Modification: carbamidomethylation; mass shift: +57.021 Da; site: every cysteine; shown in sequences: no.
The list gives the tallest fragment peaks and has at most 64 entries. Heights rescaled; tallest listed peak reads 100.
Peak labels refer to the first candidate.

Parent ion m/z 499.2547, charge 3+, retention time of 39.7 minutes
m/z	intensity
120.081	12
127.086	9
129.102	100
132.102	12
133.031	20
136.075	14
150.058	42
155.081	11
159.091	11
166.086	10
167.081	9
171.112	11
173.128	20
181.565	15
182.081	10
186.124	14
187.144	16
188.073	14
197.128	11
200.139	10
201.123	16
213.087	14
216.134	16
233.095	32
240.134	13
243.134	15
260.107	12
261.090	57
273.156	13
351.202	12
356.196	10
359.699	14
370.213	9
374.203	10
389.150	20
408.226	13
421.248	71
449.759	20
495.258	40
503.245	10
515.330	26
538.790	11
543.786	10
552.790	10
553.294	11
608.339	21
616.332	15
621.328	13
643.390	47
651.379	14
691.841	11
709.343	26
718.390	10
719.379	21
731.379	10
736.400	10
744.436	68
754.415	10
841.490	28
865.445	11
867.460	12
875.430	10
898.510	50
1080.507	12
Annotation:
y1 +M: 150.06
y5: 621.33
y9: 1080.51
y12(2+) +SSK: 691.84
b2 +LS: 201.12
b6: 616.33
b8 +MQ: 875.43
b10(2+) +KT: 552.79
y2-H2O: 261.09
y6-H2O: 731.38
b10-H2O(2+): 543.79
a2: 173.13
b10(2+) 13C: 553.29
Best candidate: LSSKAEMQKTIEM, 0.99
Mods: none; Intensity explained: 19%; Bonds covered: 7 of 12; Precursor neutral mass: 1494.742 Da; Termini: one end was not made by the enzyme; Stretches of unproven order: S3-K4, A5-E6, M7-Q8, K9-T10, I11-E12

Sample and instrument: Sample source (organism): Homo sapiens. The protease here was chymotrypsin. Spectra from Orbitrap Eclipse, fragmentation method HCD.